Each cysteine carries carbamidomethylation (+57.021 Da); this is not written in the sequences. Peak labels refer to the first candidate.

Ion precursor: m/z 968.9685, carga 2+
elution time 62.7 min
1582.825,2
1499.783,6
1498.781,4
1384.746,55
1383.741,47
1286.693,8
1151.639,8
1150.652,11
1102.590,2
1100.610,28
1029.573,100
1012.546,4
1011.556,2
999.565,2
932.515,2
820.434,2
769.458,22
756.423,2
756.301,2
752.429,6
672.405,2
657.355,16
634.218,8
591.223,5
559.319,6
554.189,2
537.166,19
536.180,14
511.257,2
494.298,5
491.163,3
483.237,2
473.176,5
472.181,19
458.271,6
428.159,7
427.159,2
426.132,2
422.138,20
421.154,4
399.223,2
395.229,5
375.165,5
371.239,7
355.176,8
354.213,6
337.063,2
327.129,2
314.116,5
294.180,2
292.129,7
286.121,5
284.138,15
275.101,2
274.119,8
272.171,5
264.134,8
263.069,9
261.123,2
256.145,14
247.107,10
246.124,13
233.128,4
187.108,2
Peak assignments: y3 = 371.239, y4 = 458.271, y5 = 559.319, y6 = 672.405, y7 = 769.458, y8 = 932.515, y9 = 1029.573, y10 = 1100.610, y11 = 1286.693, y12 = 1383.741, y13 = 1498.781, b2 = 292.129, b4 = 554.189, y3-17 = 354.213, y7-17 = 752.429, y9-18 = 1011.556, y9-17 = 1012.546, b2-18 = 274.119, b2-17 = 275.101, b3-64 = 375.165, b3-18 = 421.154, b3-17 = 422.138, b4-18 = 536.180, b4-17 = 537.166, b5-17 = 634.218, a2 = 264.134, internal PY-28 = 233.128, internal PW-28 = 256.145, internal PY = 261.123, internal M[+15.9949]D = 263.069, internal PW = 284.138, internal PWA = 355.176, internal PLTS = 399.223, internal YM[+15.9949]D = 426.132, y12+i = 1384.746, y13+i = 1499.783
Peptide call: QYM[+15.9949]DPWAPYPLTSPVR (prob. 99%)
Modified residues: oxidation on M3
Chemical formula: C90H129N21O25S
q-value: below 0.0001
Species: Leishmania mexicana
Observed mass: 1935.922 Da

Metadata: The analysed material came from Leishmania mexicana MHOM/GT/2001/U1103. Sample conditions: strain: MHOM/GT/2001/U1103 Cas9 T7; material: flagellar skeletons (axonemes) of promastigotes; genotype: parental (Cas9 T7); extract: detergent- and salt-insoluble flagellar skeleton fraction. The enzyme used for digestion was trypsin. MS/MS on Q Exactive, fragmentation by HCD.